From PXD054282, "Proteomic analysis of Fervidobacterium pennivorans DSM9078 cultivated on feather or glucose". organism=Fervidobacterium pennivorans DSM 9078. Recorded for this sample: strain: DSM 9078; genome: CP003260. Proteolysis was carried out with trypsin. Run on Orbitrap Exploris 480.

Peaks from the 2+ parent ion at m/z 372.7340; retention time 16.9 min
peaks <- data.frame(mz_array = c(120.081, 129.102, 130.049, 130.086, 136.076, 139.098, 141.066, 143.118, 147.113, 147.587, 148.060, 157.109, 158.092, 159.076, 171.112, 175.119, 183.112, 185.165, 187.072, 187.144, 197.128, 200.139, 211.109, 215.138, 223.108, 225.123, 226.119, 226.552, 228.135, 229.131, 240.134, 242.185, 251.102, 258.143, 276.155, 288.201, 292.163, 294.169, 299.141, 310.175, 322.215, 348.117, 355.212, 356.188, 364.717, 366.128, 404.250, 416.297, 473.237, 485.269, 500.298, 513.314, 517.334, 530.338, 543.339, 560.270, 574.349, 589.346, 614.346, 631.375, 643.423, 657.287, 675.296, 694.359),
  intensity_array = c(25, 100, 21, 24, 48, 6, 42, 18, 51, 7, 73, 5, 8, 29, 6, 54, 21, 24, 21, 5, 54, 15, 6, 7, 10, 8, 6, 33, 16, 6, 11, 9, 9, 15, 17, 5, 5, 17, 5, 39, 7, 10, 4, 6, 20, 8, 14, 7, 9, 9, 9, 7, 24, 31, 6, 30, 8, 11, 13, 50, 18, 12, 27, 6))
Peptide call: LGGIEKK, probability 85% or LGGIKEK, probability 10%
These differ by one swap of neighbours.
Modifications: none
Backbone bonds with an ion: 5 of 6
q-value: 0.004
Precursor neutral mass: 743.453 Da
Order not fixed by the main ion series: E5-K6
Fragment matches (first sequence): 147.113 y1, 404.250 y3, 517.334 y4, 631.375 y6, 171.112 b2, 228.135 b3, 129.102 y1-H2O, 130.086 y1-NH3, 614.346 y6-NH3, 143.118 a2, 200.139 a3